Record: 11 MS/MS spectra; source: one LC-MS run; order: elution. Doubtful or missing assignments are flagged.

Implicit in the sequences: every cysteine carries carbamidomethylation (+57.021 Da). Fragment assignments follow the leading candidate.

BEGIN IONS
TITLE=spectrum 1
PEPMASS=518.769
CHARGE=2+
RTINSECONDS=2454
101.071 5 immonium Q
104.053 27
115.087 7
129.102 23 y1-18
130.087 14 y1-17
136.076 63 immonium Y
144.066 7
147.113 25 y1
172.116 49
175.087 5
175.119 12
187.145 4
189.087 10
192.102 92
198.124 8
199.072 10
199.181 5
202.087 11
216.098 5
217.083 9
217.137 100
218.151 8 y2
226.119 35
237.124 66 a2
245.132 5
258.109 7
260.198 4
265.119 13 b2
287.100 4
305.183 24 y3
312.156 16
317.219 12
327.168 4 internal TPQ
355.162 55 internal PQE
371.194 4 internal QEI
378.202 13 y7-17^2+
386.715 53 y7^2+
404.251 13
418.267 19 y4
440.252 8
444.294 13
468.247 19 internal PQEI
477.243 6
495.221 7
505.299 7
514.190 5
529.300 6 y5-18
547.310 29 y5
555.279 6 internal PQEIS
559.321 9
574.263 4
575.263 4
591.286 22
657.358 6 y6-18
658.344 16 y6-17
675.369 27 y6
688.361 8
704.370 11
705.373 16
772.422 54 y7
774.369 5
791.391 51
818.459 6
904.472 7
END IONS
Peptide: YTPQEISAK, near certain
Calculated mass: 1035.5237 Da; Explained intensity: 46%; Cleavages seen: 7 of 8; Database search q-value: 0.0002; Stretches of unproven order: Y1-T2

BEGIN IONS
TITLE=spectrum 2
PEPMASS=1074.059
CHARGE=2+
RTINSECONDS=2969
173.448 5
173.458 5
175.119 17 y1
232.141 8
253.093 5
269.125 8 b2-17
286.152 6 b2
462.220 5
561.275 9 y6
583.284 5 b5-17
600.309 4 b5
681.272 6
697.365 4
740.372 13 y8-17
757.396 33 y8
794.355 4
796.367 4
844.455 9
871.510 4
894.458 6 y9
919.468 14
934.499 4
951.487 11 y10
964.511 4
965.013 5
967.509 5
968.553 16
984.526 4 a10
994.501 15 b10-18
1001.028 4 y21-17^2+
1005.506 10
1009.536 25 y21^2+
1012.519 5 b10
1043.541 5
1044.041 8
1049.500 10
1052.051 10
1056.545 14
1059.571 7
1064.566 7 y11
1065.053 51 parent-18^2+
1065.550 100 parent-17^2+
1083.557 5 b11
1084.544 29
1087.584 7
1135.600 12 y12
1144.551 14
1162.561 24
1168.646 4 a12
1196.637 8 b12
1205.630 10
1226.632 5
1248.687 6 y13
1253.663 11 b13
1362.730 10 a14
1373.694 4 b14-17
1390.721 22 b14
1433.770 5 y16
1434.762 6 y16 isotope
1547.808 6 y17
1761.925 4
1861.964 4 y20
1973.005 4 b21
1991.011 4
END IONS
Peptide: ERTNVNGGAIALGHPVGASGNR, near certain
Calculated mass: 2146.0992 Da; Explained intensity: 62%; Cleavages seen: 12 of 21; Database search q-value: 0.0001; Stretches of unproven order: T3-V5, G7-A9, P15-V16, G17-N21

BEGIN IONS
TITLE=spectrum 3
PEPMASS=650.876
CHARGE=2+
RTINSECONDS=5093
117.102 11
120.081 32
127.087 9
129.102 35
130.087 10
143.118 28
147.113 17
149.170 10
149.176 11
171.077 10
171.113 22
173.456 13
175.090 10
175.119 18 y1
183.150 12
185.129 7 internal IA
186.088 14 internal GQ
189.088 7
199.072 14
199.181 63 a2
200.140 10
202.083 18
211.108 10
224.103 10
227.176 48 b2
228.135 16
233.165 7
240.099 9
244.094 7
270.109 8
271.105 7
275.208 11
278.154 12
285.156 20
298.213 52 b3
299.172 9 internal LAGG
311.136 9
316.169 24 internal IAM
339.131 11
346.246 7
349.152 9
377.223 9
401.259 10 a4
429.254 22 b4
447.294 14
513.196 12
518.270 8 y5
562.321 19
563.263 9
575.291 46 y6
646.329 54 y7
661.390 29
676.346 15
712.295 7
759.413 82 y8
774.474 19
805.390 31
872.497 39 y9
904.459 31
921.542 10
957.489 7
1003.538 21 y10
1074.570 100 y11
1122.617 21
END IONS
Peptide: IIAMILAGGQGTR, near certain
Calculated mass: 1299.7333 Da; Explained intensity: 48%; Cleavages seen: 8 of 12; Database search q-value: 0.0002; Stretches of unproven order: G9-T12
Looks chimeric with: ESANEQAVSNFLVDTAKK [z=3] - y1 147.113, y2 275.208, y3 346.246, y4 447.294, y5 562.321, y6 661.390, y7 774.474, y8 921.542, y10 1122.617

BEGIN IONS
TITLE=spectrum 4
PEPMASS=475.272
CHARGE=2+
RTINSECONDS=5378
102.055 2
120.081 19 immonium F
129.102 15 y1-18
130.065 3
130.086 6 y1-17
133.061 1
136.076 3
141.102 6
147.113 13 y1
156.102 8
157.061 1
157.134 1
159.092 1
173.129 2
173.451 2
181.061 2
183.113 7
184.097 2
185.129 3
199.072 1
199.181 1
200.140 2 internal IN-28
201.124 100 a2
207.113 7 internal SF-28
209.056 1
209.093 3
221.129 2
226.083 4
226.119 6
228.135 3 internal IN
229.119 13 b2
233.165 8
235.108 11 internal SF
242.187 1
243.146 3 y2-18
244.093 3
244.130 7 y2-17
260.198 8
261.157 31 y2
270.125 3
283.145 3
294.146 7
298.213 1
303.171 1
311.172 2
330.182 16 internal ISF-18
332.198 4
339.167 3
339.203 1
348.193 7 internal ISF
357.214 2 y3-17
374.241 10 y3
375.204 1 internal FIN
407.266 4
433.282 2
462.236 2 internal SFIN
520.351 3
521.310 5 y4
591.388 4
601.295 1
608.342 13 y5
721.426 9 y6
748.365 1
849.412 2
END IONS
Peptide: DIISFINK, near certain
Calculated mass: 948.5280 Da; Explained intensity: 70%; Cleavages seen: 6 of 7; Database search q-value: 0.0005; Stretches of unproven order: D1-I2

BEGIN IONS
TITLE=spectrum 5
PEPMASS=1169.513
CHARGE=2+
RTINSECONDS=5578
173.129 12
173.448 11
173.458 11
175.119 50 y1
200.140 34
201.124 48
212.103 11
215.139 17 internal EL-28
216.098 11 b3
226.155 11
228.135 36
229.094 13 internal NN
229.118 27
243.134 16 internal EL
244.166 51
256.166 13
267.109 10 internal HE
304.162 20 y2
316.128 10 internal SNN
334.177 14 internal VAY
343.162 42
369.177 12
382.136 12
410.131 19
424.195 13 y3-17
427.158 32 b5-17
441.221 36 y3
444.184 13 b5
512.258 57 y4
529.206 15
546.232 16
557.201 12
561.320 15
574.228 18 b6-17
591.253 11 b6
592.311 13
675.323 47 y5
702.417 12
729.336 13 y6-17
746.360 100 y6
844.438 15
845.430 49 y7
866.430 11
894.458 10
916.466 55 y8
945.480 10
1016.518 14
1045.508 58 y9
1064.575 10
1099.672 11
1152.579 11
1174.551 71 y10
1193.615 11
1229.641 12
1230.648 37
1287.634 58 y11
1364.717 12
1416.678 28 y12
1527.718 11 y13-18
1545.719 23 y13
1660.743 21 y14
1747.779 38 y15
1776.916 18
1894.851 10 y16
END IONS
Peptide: AGSNNFSDEELEEAVAYAHER, near certain
Calculated mass: 2337.0145 Da; Explained intensity: 60%; Cleavages seen: 17 of 20; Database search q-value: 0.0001; Stretches of unproven order: A1-S3

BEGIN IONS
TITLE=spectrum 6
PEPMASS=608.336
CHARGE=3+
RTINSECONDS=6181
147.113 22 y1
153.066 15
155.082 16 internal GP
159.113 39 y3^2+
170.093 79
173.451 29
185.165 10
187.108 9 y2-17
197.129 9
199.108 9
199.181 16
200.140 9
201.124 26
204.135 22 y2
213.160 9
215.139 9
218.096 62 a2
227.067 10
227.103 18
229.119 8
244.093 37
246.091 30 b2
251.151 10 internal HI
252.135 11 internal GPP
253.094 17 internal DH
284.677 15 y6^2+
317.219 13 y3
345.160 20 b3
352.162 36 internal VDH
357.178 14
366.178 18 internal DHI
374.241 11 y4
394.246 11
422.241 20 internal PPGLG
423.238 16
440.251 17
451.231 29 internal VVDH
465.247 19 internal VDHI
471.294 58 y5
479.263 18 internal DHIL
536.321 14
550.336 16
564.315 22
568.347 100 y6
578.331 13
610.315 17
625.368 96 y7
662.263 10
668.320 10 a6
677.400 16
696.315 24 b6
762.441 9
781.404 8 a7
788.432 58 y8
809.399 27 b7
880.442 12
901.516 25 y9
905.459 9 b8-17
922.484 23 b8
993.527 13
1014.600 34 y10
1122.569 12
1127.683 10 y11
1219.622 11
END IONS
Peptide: NMVVDHILLYGPPGLGK, near certain
Calculated mass: 1821.9811 Da; Explained intensity: 64%; Cleavages seen: 13 of 16; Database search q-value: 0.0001; Stretches of unproven order: N1-M2, V4-H6

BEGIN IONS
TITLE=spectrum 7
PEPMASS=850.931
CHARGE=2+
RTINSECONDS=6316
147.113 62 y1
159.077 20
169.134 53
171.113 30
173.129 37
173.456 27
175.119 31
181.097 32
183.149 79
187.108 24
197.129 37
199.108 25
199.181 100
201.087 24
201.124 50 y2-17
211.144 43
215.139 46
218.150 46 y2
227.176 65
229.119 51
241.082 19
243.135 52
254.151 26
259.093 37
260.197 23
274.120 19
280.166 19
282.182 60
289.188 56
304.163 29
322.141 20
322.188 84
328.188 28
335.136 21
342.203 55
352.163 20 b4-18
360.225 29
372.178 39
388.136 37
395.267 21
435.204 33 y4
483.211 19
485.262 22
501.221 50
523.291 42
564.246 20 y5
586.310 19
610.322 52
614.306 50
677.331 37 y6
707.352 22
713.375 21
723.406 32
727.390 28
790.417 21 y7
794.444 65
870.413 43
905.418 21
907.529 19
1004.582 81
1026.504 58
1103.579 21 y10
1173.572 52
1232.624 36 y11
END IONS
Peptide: GNPTVEVDVILECGAK, very likely
Calculated mass: 1699.8451 Da; Explained intensity: 14%; Cleavages seen: 8 of 15; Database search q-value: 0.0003; Stretches of unproven order: G1-V5, V7-V9, C13-G14

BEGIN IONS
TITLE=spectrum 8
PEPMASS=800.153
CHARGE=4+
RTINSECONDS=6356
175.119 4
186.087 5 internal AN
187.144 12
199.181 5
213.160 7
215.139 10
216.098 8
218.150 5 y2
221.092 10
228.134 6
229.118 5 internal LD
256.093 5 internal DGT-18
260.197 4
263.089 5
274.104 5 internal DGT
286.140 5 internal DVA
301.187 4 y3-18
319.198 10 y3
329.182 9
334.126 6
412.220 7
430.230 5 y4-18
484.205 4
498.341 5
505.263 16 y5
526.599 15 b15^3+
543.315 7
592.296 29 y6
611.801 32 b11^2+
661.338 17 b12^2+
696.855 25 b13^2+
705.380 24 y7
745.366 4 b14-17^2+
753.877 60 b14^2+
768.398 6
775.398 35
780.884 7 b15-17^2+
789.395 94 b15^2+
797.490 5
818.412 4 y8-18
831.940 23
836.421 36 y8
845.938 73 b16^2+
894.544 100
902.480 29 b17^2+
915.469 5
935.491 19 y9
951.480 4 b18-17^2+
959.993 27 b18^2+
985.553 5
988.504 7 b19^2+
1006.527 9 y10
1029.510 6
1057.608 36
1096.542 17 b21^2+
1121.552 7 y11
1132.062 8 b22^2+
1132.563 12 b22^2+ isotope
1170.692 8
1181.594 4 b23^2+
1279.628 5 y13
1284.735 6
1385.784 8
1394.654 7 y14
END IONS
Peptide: NPRPTRAEANDVANAILDGTDAVMLSGETAK, toss-up; else NPRPTRAEANDVANAIIDGTDAVMLSGETAK, toss-up
I/L variants: identical fragment masses.

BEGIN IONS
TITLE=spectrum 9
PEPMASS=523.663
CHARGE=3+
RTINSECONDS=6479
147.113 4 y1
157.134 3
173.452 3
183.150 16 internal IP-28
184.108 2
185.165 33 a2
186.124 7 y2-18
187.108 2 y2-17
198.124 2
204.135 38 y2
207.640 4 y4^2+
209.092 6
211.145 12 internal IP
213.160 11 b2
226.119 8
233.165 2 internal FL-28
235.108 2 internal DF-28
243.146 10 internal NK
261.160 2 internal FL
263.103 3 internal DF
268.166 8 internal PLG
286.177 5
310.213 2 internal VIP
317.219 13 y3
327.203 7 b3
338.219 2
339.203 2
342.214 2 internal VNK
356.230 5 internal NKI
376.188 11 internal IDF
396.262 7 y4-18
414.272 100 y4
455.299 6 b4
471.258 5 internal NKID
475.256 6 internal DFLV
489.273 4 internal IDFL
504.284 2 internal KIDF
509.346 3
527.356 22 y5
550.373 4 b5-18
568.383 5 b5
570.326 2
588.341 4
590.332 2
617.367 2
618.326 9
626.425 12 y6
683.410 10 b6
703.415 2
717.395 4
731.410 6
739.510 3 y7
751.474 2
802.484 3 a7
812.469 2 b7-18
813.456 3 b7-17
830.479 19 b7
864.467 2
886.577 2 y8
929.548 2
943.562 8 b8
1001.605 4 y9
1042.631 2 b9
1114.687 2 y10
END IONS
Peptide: LVNKIDFLVIPLGK, near certain
Calculated mass: 1567.9702 Da; Explained intensity: 86%; Cleavages seen: 12 of 13; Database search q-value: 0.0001; Stretches of unproven order: L1-V2

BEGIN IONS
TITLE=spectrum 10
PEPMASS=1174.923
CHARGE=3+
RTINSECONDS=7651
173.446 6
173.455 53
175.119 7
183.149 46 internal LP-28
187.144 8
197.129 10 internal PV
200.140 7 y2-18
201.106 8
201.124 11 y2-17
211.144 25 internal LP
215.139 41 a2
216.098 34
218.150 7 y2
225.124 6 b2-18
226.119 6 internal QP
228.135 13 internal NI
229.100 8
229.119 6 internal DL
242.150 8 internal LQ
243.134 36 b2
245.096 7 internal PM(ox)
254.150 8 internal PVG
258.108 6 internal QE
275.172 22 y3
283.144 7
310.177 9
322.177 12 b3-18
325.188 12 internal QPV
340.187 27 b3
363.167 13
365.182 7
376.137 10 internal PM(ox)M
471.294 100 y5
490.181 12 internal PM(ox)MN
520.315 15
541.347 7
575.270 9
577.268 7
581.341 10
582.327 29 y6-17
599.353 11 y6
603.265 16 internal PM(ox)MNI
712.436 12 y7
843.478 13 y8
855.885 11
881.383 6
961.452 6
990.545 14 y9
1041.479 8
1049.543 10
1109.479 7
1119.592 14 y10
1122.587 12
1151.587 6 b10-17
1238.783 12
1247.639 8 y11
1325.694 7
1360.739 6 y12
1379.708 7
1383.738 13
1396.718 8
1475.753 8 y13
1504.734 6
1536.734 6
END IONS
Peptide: ELPLPM(ox)MNILNGGAHADSAVDLQEFMIQPVGAK, toss-up; else ELPLPMM(ox)NILNGGAHADSAVDLQEFMIQPVGAK, toss-up
These differ only in where the modification sits.

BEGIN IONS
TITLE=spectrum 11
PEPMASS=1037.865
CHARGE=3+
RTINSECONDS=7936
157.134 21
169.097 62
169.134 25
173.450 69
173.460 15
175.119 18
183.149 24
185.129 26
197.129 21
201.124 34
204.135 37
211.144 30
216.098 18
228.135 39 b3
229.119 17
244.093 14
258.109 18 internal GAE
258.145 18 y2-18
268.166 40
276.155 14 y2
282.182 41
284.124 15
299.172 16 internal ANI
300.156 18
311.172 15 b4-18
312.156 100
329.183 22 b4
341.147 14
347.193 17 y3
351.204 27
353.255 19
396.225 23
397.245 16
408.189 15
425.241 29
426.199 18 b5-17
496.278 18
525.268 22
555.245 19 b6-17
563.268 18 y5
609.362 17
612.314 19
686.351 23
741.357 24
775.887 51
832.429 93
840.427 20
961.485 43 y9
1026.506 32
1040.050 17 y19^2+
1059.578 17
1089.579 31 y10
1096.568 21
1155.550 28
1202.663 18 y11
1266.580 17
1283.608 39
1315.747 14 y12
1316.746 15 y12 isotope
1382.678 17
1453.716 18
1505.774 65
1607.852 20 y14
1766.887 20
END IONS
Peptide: GGLTNEYANIGAETIYEIIKGDILSEAEK, very likely
Calculated mass: 3110.5659 Da; Explained intensity: 22%; Cleavages seen: 11 of 28; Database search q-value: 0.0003; Stretches of unproven order: G1-L3, N5-I10, G11-I15, Y16-E17, G21-L24, S25-E26, E28-K29

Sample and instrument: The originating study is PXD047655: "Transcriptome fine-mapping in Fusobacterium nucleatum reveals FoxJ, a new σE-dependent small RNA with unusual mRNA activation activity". Sample origin: Fusobacterium nucleatum subsp. nucleatum ATCC 23726. Sample conditions: strain: ATCC 23726; material: cells; genome: NZ_CP028109.1. Proteins were proteolysed with trypsin. Data were collected with HCD fragmentation on Orbitrap Fusion.